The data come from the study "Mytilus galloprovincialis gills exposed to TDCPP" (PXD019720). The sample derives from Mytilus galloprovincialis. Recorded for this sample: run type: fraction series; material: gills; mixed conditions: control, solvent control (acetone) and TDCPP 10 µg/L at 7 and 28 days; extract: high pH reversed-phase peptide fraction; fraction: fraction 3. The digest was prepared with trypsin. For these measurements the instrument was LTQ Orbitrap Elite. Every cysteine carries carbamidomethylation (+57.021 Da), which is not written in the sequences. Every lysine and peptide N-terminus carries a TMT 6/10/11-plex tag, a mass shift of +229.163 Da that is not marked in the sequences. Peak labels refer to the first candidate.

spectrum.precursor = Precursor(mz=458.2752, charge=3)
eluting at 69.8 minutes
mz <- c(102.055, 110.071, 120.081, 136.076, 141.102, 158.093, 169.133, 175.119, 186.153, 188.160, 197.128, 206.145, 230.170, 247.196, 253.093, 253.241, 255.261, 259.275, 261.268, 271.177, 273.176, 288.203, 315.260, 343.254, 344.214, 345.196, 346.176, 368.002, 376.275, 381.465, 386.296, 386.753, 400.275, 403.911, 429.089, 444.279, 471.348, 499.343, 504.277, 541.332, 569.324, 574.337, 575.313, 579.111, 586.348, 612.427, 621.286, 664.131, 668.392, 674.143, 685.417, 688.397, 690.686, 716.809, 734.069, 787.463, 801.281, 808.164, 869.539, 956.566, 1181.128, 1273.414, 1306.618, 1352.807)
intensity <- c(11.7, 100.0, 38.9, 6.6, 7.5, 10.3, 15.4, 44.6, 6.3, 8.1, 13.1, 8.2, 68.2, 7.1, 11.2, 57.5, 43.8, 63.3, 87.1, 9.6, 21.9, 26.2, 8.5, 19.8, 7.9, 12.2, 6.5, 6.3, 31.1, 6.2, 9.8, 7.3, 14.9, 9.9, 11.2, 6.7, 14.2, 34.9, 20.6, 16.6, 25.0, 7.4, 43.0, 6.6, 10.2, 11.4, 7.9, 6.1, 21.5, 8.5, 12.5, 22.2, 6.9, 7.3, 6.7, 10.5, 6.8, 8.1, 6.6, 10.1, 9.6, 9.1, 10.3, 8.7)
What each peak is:
- immonium E, 102.055
- y1-NH3, 158.093
- y1, 175.119
- tag ion, 230.170
- y2-NH3, 271.177
- y2, 288.203
- y4, 504.277
- b3-NH3, 569.324
- y5, 575.313
- b3, 586.348
- b4-NH3, 668.392
- b4, 685.417
- y6, 688.397
- y7, 787.463
- b6, 869.539
- b7, 956.566
Candidates, best first:
1) RAEVLASEIR | 99%
PTMs: only the fixed ones
Precursor error: +0.0 ppm
Bond coverage: 7 of 9
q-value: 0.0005
Observed mass: 1371.804 Da
Residues whose order the peaks leave open: R1-E3